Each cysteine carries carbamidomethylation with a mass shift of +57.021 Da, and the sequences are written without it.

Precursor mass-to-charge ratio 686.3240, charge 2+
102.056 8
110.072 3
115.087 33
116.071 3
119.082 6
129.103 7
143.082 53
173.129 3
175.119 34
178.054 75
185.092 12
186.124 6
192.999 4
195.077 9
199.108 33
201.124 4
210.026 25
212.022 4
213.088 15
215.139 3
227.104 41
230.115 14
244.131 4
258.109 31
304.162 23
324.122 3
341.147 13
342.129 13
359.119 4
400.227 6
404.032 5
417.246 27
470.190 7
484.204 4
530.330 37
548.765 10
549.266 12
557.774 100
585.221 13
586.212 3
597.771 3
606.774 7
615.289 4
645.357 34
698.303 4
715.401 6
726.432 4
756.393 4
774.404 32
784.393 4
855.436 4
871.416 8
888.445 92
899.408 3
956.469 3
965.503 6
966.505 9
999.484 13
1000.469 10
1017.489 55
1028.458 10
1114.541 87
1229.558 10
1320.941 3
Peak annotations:
175.119,y1
304.162,y2
417.246,y3
530.330,y4
645.357,y5
774.404,y6
888.445,y7
1017.489,y8
1114.541,y9
557.774,y9 2+
1229.558,y10
615.289,y10 2+
143.082,b2
258.109,b3
484.204,b5
756.393,y6-H2O
871.416,y7-NH3
999.484,y8-H2O
1000.469,y8-NH3
548.765,y9-H2O 2+
606.774,y10-NH3 2+
115.087,a2
230.115,a3
185.092,internal DP-CO
199.108,internal PE-CO
213.088,internal DP
227.104,internal PE
324.122,internal DPE-H2O
341.147,internal PEN
342.129,internal DPE
359.119,internal NED
470.190,internal PENE
698.303,internal PENEDI
102.056,imm(E)
549.266,y9-H2O 2+ M+1
Candidate: AADPENEDIIER
Estimated probability: 0.99
Modifications: none | Molecular formula: C56H90N16O24 | Precursor error: +1.5 ppm | Intensity explained: 79% | Protein: N-acetyltransferase domain-containing protein (FUG_LOCUS431455, A0A2H3H0G8) | Organism: Gibberella zeae | Observed mass: 1370.633 Da | Stretches of unproven order: none

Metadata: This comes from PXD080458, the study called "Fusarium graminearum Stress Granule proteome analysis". organism=Fusarium graminearum. Conditions of this sample: extract: stress granule-enriched fraction. Protease for the digest: trypsin. Instrument used: Q Exactive.